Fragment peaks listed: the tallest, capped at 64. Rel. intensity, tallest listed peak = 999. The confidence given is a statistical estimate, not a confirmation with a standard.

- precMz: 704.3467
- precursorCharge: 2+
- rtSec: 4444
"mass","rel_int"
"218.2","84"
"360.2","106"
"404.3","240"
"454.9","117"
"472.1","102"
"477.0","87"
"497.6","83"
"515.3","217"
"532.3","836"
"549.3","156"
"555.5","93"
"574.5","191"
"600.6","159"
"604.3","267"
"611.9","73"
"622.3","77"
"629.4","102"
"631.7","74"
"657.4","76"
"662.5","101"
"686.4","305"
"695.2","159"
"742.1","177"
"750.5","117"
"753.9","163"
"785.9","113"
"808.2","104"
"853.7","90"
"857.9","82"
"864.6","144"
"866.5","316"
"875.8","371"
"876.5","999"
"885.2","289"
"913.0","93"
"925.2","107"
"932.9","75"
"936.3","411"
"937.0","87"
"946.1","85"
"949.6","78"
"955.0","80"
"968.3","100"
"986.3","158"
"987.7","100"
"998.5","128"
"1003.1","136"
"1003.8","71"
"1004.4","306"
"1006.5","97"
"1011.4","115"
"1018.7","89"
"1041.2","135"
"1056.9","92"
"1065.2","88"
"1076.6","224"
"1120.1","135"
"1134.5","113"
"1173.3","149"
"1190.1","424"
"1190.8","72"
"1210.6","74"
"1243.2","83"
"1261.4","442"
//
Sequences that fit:
#1 TQLEQLYQWAQ [good]
Precursor error: -3.0 ppm | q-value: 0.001 | Organism: Homo sapiens | Measured neutral mass: 1406.679 Da | Order not fixed by the main ion series: T1-E4, L6-Y7
Interpreted peaks:
m/z 876.5: b7
m/z 532.3: y4
m/z 1261.4: b10
m/z 936.3: y7
m/z 1004.4: b8
m/z 404.3: y3
m/z 986.3: b8-H2O
m/z 808.2: y6
m/z 472.1: b4
m/z 218.2: y2

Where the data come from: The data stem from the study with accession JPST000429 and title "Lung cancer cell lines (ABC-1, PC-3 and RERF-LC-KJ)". The specimen is from Homo sapiens. Sample conditions: strain: RERF-LC-KJ; material: cells; health: lung adenocarcinoma. The enzyme used for digestion was trypsin. The spectra come from LTQ Orbitrap, and fragmentation was by CID. The fragment scans are low resolution (about ±0.5 m/z).